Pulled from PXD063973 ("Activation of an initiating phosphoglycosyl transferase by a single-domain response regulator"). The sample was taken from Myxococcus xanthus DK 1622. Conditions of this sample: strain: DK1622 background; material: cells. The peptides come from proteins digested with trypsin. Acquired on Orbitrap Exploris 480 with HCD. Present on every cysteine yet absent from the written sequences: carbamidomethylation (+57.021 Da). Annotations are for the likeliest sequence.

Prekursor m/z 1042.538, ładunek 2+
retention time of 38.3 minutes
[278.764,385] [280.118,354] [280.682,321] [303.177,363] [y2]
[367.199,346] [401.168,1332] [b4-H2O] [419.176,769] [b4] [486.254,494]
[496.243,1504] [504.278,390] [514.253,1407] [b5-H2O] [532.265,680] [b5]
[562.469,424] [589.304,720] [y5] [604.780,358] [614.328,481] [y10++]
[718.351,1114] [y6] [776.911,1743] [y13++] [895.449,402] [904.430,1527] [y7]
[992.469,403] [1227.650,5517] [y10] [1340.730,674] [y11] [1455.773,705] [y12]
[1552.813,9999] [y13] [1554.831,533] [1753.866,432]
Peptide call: TTESLPDLPLLWESAQQR (99%)
Chemical formula: C92H146N24O31
Share of listed intensity explained: 81%
Bond coverage: 9 of 17
Organism: Myxococcus xanthus
Precursor neutral mass: 2083.061 Da
Residues the ladder does not order: T1-S4, P9-L11, S14-Q16, Q17-R18